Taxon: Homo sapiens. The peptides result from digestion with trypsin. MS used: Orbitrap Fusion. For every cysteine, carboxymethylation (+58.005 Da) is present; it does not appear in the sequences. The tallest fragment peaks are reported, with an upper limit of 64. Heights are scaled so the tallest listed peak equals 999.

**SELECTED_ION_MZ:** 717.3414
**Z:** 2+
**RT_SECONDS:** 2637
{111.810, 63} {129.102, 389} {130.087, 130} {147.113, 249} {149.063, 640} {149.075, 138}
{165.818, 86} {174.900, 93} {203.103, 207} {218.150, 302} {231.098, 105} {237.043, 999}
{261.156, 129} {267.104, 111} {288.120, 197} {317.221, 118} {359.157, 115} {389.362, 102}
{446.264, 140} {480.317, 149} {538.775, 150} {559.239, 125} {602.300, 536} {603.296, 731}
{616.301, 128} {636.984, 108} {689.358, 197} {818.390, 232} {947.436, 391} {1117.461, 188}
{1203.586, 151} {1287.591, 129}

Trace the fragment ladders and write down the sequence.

Precursor m/z 717.3414 at 2+ works out to 1432.668 Da neutral mass.

The y series goes from the C-terminus, and its starting value is water plus a proton (19.018):
y1 147.113: +128.095 = K
y2 218.150: +71.037 = A
y3 317.221: +99.071 = V
y4 446.264: +129.043 = E
y? 689.358: +243.094 = perhaps D + Q, or E + N, or G + W (order unknown)
y? 818.390: +129.032 = E
y? 947.436: +129.046 = E
y? 1203.586: +256.150 = perhaps K + Q (order unknown)
Remainder from the last y ion to MH+: 230.09 = perhaps E + T, or M + V (order unknown)

b ladder (N-terminus first), start = proton (1.007):
b2 231.098: +230.091 = perhaps E + T, or M + V (order unknown)
b3 288.120: +57.022 = G
b4 359.157: +71.037 = A
b6 616.301: +257.144 = perhaps E + K, or R + T (order unknown)
b? 1117.461: +501.160 = a gap of unknown composition
From the last b ion up to MH+ less water: 298.20 = a gap of unknown composition

From b 359.157, y 947.436 and the neutral mass: 128.09 = K

Putting the steps together: {230.091}GAKEE{243.094}EVAK. This is not a full sequence.

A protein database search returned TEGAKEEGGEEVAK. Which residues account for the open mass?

The gap of 230.091 is TE, calculated 230.090.
The gap of 243.094 is GGE, calculated 243.086.
Peptide mass: 1432.668 Da (calculated).

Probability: 99%
Ion assignments: 129.102 y1-H2O; 130.087 y1-NH3; 147.113 y1; 203.103 a2; 218.150 y2; 231.098 b2; 288.120 b3; 317.221 y3; 359.157 b4; 446.264 y4; 559.239 b11++; 602.300 y12++; 616.301 b6; 689.358 y7; 818.390 y8; 947.436 y9; 1117.461 b11; 1203.586 y12; 1287.591 b13